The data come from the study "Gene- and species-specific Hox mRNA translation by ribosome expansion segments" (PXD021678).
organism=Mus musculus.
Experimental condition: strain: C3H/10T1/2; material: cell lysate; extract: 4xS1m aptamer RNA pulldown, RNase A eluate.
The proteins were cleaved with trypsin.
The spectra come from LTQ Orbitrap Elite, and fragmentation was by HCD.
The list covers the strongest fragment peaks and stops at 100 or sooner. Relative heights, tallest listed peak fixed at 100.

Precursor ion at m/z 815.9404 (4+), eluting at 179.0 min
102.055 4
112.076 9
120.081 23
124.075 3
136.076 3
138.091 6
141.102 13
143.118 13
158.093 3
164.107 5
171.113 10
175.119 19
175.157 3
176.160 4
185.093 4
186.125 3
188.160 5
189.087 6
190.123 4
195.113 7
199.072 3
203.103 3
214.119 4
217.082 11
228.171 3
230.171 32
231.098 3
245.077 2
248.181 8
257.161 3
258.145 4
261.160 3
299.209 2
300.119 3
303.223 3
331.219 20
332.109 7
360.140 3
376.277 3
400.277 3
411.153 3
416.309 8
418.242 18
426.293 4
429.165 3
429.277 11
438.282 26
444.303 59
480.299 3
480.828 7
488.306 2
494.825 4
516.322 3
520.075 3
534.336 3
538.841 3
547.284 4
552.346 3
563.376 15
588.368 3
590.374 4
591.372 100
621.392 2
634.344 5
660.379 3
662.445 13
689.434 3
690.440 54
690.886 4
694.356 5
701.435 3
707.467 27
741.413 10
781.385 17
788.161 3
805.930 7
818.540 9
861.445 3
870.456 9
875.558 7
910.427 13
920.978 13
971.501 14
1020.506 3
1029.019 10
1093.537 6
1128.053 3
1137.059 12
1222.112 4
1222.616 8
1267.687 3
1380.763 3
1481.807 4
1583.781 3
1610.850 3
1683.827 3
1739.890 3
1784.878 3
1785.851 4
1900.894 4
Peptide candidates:
1. TLFVK(tmt)GLSEDTTEETLK(tmt)ESFEGSVR (99%)
Calculated monoisotopic mass: 3259.7229 Da | Backbone bonds with an ion: 18 of 24 | Source protein: Nucleolin (Ncl, P09405) | Position in protein: 570-594 | Species: Mus musculus | Measured neutral mass: 3259.732 Da | Order not fixed by the main ion series: T1-K5, G22-V24
Fragment matches: {"imm. E": 102.055, "imm. F": 120.081, "y1-NH3": 158.093, "y1": 175.119, "tag ion": 230.171, "y2-NH3": 257.161, "GLS internal": 258.145, "SED internal": 332.109, "TEE internal": 360.140, "y4": 418.242, "b6-H2O²⁺": 429.277, "b6²⁺": 438.282, "b7²⁺": 494.825, "y5": 547.284, "y9²⁺": 634.344, "b10²⁺": 660.379, "y10²⁺": 690.886, "y6": 694.356, "ETLK(tmt) internal": 701.435, "y11²⁺": 741.413, "y7": 781.385, "y12²⁺": 805.930, "b5": 818.540, "y13-H2O²⁺": 861.445, "y13²⁺": 870.456, "b6": 875.558, "y8": 910.427, "y14²⁺": 920.978, "y15²⁺": 971.501, "y16-NH3²⁺": 1020.506, "y16²⁺": 1029.019, "y17²⁺": 1093.537, "y18-H2O²⁺": 1128.053, "y18²⁺": 1137.059, "y20²⁺": 1222.112, "y20²⁺ isotope": 1222.616, "y9": 1267.687, "y10": 1380.763, "y11": 1481.807, "y12": 1610.850, "y13": 1739.890}